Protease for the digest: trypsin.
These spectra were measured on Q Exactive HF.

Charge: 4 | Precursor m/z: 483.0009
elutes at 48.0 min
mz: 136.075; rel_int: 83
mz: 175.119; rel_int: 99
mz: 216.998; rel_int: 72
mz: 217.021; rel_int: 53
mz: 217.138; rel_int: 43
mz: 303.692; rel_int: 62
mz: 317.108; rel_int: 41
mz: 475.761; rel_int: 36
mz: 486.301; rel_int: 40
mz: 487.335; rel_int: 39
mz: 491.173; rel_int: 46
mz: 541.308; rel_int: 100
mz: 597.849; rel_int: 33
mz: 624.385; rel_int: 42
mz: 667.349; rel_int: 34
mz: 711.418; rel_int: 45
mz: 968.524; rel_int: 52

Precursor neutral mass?
The calculation (m/z − 1.00728) × 4 returns 1927.974 Da.

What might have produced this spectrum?
SSSNDIMLLEQSHALKR
P(correct): 0.99

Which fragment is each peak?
{"175.12": "y1", "317.11": "internal SND", "475.76": "y8-18(2+)", "487.34": "y4", "491.17": "b5", "541.31": "y9(2+)", "597.85": "y10(2+)", "624.39": "y5", "711.42": "y6", "968.52": "y8"}

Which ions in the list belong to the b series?
b5.

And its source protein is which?
ATP-dependent Clp protease ATP-binding subunit (IGS65_006955, A0AAX1K1P5), residues 74 to 90.